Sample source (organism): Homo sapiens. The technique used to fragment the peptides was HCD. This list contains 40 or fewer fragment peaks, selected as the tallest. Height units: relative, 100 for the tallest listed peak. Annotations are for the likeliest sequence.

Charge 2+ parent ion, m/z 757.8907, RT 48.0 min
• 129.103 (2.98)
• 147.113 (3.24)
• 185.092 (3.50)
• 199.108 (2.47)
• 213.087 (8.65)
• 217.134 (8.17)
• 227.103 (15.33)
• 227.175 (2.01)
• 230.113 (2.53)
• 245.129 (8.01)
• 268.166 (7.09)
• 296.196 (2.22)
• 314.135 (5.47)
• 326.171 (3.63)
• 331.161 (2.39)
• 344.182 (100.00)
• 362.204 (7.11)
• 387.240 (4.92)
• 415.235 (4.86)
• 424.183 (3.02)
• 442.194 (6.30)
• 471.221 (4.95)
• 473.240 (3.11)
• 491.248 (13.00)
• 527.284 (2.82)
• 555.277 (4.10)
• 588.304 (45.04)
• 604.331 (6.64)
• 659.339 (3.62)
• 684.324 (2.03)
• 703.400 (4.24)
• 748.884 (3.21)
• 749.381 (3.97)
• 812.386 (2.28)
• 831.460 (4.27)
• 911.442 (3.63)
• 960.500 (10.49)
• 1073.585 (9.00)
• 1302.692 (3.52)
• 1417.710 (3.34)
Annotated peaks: 129.103 -> y1-H2O, 147.113 -> y1, 185.092 -> a2, 213.087 -> b2, 314.135 -> b3, 362.204 -> y3, 424.183 -> b4-H2O, 442.194 -> b4, 473.240 -> y4-H2O, 491.248 -> y4, 527.284 -> a5, 555.277 -> b5, 604.331 -> y5, 684.324 -> b6, 703.400 -> y6, 748.884 -> precursor-H2O++, 749.381 -> precursor-NH3++, 812.386 -> b7, 831.460 -> y7, 911.442 -> b8, 960.500 -> y8, 1073.585 -> y9, 1302.692 -> y11, 1417.710 -> y12
Matches: {"PDTQLEQVIESQK": "99%"}
Chemical formula: C64H107N17O25
Theoretical neutral mass: 1513.7624 Da
Precursor mass error: +2.9 ppm
Share of listed intensity explained: 36%
Protein: Long-chain-fatty-acid--CoA ligase ACSBG2 (ACSBG2, Q5FVE4)
Protein positions: 208-220
Protein's organism: Homo sapiens
Residues whose order the peaks leave open: S11-Q12